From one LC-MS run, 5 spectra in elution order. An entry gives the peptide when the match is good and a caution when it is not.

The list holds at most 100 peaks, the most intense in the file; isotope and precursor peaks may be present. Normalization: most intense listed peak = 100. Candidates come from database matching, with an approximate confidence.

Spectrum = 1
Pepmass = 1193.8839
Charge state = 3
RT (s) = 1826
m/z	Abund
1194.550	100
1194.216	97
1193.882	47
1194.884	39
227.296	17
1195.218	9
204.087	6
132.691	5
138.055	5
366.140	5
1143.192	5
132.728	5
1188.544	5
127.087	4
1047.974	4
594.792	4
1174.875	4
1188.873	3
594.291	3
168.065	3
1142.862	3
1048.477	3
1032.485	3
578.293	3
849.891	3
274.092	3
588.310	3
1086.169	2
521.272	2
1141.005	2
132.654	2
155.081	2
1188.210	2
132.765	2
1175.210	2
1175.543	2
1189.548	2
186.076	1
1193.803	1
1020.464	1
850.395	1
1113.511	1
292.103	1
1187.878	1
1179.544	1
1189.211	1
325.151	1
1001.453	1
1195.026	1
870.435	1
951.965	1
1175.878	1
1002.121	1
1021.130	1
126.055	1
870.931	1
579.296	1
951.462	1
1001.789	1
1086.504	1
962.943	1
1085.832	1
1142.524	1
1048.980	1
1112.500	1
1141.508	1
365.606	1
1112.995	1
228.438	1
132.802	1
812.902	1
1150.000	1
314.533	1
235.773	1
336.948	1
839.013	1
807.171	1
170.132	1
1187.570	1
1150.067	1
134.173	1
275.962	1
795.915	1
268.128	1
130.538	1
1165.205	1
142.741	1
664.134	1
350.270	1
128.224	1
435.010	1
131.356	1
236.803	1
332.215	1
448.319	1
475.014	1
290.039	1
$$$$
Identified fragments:
  588.310 y6
  1187.570 y12
  594.291 y12^2
  849.891 y18^2
  962.943 y20^2 +PE
  1047.974 y22^2 +P(+15.99)G
  1112.500 y23^2 +E
  1141.005 y24^2 +G
  1142.524 y37^3
  1174.875 y38^3 +P
  155.081 b2 +GP
  268.128 b3 +P(+15.99)
  325.151 b4 +G
  521.272 b6 +PV
  578.293 b7 +G
  127.087 a2
  1187.878 parent-H2O^3
  1193.882 parent^3
  579.296 b7 isotope
  594.792 y12^2 isotope
  850.395 y18^2 isotope
  1048.477 y22^2 isotope
  1048.980 y22^2 2nd isotope
  1112.995 y23^2 isotope
  1141.508 y24^2 isotope
  1142.862 y37^3 isotope
  1143.192 y37^3 2nd isotope
  1175.210 y38^3 isotope
  1175.543 y38^3 2nd isotope
  1175.878 y38^3 3rd isotope
  1188.210 parent-H2O^3 isotope
  1188.544 parent-H2O^3 2nd isotope
  1188.873 parent-H2O^3 3rd isotope
  1194.216 parent^3 isotope
  1194.550 parent^3 2nd isotope
  1194.884 parent^3 3rd isotope
Rank 1: GPP(+15.99)GPVGPP(+15.99)GSNGPVGEP(+15.99)GPEGPAGNDGTP(+15.99)GRDGAVGER [35%]

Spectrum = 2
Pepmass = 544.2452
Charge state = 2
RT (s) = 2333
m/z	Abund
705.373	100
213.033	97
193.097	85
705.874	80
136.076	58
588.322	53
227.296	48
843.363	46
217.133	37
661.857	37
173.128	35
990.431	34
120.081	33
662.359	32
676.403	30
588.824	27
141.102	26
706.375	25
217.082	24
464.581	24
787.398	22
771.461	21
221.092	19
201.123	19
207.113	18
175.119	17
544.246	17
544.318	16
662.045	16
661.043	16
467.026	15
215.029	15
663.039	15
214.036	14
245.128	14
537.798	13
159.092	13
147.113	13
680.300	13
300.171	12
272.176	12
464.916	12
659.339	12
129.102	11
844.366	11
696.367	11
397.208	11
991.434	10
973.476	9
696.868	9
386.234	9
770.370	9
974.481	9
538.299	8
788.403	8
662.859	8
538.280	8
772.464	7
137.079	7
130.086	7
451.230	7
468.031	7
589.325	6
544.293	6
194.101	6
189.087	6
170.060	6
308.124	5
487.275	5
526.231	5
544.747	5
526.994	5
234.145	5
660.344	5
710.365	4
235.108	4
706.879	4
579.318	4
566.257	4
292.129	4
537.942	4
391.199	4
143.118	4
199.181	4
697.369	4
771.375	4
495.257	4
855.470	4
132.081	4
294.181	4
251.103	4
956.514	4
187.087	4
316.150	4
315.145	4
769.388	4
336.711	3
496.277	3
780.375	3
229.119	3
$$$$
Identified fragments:
  175.119 y1 +R
  451.230 y3 +FE
  566.257 y4 +D
  680.300 y5 +N
  843.363 y6 +Y
  990.431 y7 +F
  245.128 b2 +PF
  217.133 a2
  544.246 parent^2
  120.081 Imm-F
  136.076 Imm-Y
  137.079 Imm-Y isotope
  544.747 parent^2 isotope
  844.366 y6 isotope
  991.434 y7 isotope
Rank 1: PFYNDFER [90%]

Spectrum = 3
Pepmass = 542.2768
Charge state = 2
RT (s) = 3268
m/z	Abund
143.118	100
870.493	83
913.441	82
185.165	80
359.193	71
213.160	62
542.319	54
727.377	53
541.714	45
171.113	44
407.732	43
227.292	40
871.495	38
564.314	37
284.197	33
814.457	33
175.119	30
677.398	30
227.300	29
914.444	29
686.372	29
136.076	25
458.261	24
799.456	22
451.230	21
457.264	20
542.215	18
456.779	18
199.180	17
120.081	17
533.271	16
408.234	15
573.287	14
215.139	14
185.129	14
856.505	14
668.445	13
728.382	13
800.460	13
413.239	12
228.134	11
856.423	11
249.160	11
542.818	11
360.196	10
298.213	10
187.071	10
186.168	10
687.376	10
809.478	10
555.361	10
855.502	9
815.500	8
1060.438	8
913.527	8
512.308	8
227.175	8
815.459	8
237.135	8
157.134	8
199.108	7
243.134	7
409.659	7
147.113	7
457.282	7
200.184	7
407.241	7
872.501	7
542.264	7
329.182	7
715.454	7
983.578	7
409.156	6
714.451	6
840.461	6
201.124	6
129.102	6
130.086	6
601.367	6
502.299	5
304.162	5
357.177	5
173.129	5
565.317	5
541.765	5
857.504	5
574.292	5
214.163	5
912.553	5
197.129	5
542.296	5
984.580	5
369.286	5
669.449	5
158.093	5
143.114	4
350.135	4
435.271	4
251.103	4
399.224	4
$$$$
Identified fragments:
  175.119 y1 +R
  304.162 y2 +E
  451.230 y3 +F
  564.314 y4 +L
  727.377 y5 +Y
  856.423 y6 +E
  913.441 y7 +G
  171.113 b2 +GL
  228.134 b3 +G
  357.177 b4 +E
  158.093 y1-NH3
  143.118 a2
  329.182 a4
  533.271 parent-H2O^2
  350.135 internal GEY
  120.081 Imm-F
  136.076 Imm-Y
  565.317 y4 isotope
  728.382 y5 isotope
  914.444 y7 isotope
Rank 1: GLGEYLFER [99%]

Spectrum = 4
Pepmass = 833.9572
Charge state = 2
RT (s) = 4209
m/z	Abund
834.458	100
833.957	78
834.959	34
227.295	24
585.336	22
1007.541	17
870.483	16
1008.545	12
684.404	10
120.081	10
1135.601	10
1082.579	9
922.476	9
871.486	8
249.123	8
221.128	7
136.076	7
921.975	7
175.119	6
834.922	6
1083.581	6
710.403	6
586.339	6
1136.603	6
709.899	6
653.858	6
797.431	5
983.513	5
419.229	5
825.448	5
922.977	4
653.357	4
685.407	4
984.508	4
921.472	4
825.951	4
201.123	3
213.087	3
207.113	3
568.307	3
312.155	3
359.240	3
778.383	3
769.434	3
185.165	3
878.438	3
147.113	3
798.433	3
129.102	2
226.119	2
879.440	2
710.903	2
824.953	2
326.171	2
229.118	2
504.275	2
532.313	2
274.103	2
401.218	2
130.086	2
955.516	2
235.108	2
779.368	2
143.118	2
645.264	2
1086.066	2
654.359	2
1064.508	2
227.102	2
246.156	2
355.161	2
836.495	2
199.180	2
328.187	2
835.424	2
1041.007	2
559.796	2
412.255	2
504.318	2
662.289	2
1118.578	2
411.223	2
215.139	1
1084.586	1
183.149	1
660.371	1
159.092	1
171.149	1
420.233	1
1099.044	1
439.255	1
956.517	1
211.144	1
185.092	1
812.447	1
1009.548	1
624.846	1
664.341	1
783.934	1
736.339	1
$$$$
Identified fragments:
  175.119 y1 +R
  246.156 y2 +A
  359.240 y3 +L
  585.336 y5 +PE
  684.404 y6 +V
  870.483 y7 +W
  1007.541 y8 +H
  504.275 y8^2
  1135.601 y9 +Q
  568.307 y9^2
  624.846 y10^2 +L
  653.357 y11^2 +G
  709.899 y12^2 +L
  249.123 b2 +TF
  419.229 b4 +LG
  532.313 b5 +L
  660.371 b6 +Q
  797.431 b7 +H
  983.513 b8 +W
  1082.579 b9 +V
  1118.578 y9-NH3
  559.796 y9-NH3^2
  401.218 b4-H2O
  221.128 a2
  504.318 a5
  769.434 a7
  955.516 a8
  824.953 parent-H2O^2
  825.448 parent-NH3^2
  833.957 parent^2
  227.102 internal PE
  326.171 internal VPE
  411.223 internal PELA
  412.255 internal LGLQ
  439.255 internal VPEL
  120.081 Imm-F
  159.092 Imm-W
  420.233 b4 isotope
  586.339 y5 isotope
  653.858 y11^2 isotope
  654.359 y11^2 2nd isotope
  685.407 y6 isotope
  710.403 y12^2 isotope
  710.903 y12^2 2nd isotope
  798.433 b7 isotope
  825.951 parent-NH3^2 isotope
  834.458 parent^2 isotope
  834.959 parent^2 2nd isotope
  871.486 y7 isotope
  956.517 a8 isotope
  984.508 b8 isotope
  1008.545 y8 isotope
  1009.548 y8 2nd isotope
  1083.581 b9 isotope
  1084.586 b9 2nd isotope
  1136.603 y9 isotope
Rank 1: TFLGLQHWVPELAR [99%]

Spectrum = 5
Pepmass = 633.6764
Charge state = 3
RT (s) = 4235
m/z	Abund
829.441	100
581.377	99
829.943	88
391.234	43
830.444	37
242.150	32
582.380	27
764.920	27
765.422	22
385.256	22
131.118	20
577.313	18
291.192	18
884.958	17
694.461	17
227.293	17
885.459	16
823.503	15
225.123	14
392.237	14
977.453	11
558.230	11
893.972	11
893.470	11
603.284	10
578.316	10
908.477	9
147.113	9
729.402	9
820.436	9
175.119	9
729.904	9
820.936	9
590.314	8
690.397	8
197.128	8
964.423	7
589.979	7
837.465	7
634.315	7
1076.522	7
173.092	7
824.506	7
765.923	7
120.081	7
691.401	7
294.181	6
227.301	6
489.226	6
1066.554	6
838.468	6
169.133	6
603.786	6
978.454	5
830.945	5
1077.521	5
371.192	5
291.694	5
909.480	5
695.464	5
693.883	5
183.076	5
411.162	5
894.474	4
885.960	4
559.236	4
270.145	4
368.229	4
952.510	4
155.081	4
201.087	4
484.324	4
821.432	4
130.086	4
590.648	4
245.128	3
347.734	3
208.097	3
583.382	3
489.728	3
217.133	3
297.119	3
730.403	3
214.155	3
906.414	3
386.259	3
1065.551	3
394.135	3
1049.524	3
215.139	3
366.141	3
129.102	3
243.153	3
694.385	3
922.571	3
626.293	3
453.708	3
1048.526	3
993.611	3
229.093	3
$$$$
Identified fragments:
  175.119 y1 +R
  385.256 y3 +PI
  484.324 y4 +V
  581.377 y5 +P
  291.192 y5^2
  694.461 y6 +L
  347.734 y6^2
  823.503 y7 +E
  922.571 y8 +V
  993.611 y9 +A
  693.883 y12^2 +ELE(+21.98)
  729.402 y13^2 +A
  764.920 y14^2 +A
  829.441 y15^2 +E
  893.470 y16^2 +Q
  242.150 b2 +LQ
  371.192 b3 +E
  906.414 b8
  977.453 b9 +A
  1076.522 b10 +V
  368.229 y3-NH3
  820.436 y15-H2O^2
  884.958 y16-NH3^2
  225.123 b2-NH3
  214.155 a2
  1048.526 a10
  169.133 internal PV-CO
  173.092 internal EA-CO
  183.076 internal EA-H2O
  197.128 internal PV
  201.087 internal EA
  294.181 internal PVP
  243.153 b2 isotope
  291.694 y5^2 isotope
  386.259 y3 isotope
  582.380 y5 isotope
  583.382 y5 2nd isotope
  694.385 y12^2 isotope
  695.464 y6 isotope
  729.904 y13^2 isotope
  730.403 y13^2 2nd isotope
  765.422 y14^2 isotope
  765.923 y14^2 2nd isotope
  820.936 y15-H2O^2 isotope
  821.432 y15-H2O^2 2nd isotope
  824.506 y7 isotope
  829.943 y15^2 isotope
  830.444 y15^2 2nd isotope
  830.945 y15^2 3rd isotope
  885.459 y16-NH3^2 isotope
  885.960 y16-NH3^2 2nd isotope
  893.972 y16^2 isotope
  894.474 y16^2 2nd isotope
  978.454 b9 isotope
  1049.524 a10 isotope
  1077.521 b10 isotope
Rank 1: LQEAAELEAVELPVPIR, carrying a sodium ion in place of a proton (+21.982 Da) at an undetermined site [90%]

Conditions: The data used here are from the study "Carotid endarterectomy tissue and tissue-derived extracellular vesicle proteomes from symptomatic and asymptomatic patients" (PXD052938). The sample is from Homo sapiens. The protease used was trypsin. Note that the data were acquired on Orbitrap Exploris 480 with HCD fragmentation.